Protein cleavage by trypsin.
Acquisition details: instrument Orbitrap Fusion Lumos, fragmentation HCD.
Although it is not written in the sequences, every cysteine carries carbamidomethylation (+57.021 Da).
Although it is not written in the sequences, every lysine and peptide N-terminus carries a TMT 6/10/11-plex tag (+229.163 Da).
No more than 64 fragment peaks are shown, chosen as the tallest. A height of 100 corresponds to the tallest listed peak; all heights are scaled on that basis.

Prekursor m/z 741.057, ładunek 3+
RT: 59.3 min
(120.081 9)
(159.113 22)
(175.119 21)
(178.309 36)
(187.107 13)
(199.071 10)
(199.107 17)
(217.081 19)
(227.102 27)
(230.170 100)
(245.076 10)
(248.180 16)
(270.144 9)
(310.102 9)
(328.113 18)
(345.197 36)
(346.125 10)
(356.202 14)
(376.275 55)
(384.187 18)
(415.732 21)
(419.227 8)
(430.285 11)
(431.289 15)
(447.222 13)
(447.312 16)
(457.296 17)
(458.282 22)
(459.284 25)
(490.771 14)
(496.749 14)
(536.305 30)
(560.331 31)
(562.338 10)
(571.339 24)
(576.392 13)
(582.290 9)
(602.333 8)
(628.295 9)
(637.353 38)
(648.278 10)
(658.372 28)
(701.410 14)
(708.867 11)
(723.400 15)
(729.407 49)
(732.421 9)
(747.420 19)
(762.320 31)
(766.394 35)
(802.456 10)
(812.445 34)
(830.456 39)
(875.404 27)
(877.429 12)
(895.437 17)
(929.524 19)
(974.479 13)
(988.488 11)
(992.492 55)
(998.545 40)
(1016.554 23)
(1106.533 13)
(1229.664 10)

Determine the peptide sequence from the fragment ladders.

At charge 3+, a precursor m/z of 741.057 gives a neutral mass of 2220.149 Da.

y-ion series, C-terminus onward, starting at 19.018 (water plus a proton):
y1 376.275: +357.257 = K(+229.16)
y2 536.305: +160.030 = C(+57.02)
y3 637.353: +101.048 = T
y4 766.394: +129.041 = E
y5 895.437: +129.043 = E
y6 992.492: +97.055 = P
y7 1106.533: +114.041 = N
Beyond the last y ion, up to the whole peptide (MH+): 1114.62 = a gap of unknown composition

b ions, from the N-terminus, starting at a proton (1.007):
b2 457.296: +456.289 = maybe A + R, or L/I + N, or Q + V, after taking off the terminal +229.16; order not shown
b3 571.339: +114.043 = N
b4 658.372: +87.033 = S
b5 729.407: +71.035 = A
b6 830.456: +101.049 = T
b7 929.524: +99.068 = V
b8 1016.554: +87.030 = S
b10 1229.664: +213.110 = maybe G + R, or N + V; order not shown

b 1016.554 plus y 1106.533 differs from the neutral mass plus two protons by 99.08 = V

These singly charged ions give only part of the sequence: [456.289 Da]NSATVSVNPEETCK.

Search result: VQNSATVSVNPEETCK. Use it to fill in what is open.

456.289: (+229.16)-VQ, 456.290 by calculation
Whole peptide: calculated 2220.146 Da, measured 2220.149.

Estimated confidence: 0.99
Ions assigned: y(1) = 376.275 | y(2) = 536.305 | y(3) = 637.353 | y(4) = 766.394 | y(5) = 895.437 | y(6) = 992.492 | y(6)++ = 496.749 | y(7) = 1106.533 | b(2) = 457.296 | b(3) = 571.339 | b(4) = 658.372 | b(5) = 729.407 | b(6) = 830.456 | b(7) = 929.524 | b(8) = 1016.554 | b(10) = 1229.664 | y(5)-H2O = 877.429 | y(6)-H2O = 974.479 | b(6)-H2O = 812.445 | b(8)-H2O = 998.545 | a(5) = 701.410 | a(6) = 802.456 | internal VS-CO = 159.113 | internal VS = 187.107 | internal PE-CO = 199.107 | internal PE = 227.102 | tag ion = 230.170